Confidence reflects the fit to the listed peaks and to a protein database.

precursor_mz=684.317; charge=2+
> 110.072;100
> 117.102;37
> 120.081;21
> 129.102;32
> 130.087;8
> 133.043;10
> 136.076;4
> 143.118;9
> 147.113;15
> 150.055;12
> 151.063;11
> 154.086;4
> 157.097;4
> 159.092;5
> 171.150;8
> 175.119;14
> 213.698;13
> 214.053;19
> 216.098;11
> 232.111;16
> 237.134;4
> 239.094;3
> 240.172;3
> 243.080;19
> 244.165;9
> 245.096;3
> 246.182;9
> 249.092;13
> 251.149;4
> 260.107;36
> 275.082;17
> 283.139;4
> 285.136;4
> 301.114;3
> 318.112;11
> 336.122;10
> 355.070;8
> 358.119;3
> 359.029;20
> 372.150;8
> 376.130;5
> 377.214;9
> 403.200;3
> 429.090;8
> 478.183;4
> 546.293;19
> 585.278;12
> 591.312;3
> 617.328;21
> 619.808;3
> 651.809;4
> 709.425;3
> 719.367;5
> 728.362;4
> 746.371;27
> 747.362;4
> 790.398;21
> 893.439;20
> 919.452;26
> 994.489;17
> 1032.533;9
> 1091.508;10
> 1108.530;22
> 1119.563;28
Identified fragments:
120.081 imm F
129.102 y1-H2O
130.087 y1-NH3
133.043 imm C(cam)
147.113 y1
232.111 a2
246.182 y2
260.107 b2
301.114 internal GNE
358.119 internal C(cam)NT-H2O
372.150 internal EAGN
376.130 internal C(cam)NT
546.293 y5
617.328 y6
728.362 y7-H2O
746.371 y7
893.439 y8
994.489 y9
1091.508 y10-NH3
1108.530 y10
Best candidate: VC(cam)NTFEAGNEVK
How sure: confident
Chemical formula: C57H90N16O21S
Monoisotopic mass: 1366.6187 Da
Bond coverage: 8 of 11
Taxon: Dreissena polymorpha
Measured neutral mass: 1366.619 Da

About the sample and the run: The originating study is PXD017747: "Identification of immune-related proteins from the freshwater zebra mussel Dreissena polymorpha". The analysed material came from Dreissena polymorpha. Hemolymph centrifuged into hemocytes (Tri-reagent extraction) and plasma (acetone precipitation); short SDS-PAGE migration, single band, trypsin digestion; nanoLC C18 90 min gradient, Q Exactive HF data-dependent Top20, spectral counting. Digestion protease: trypsin. Instrument: Q Exactive HF.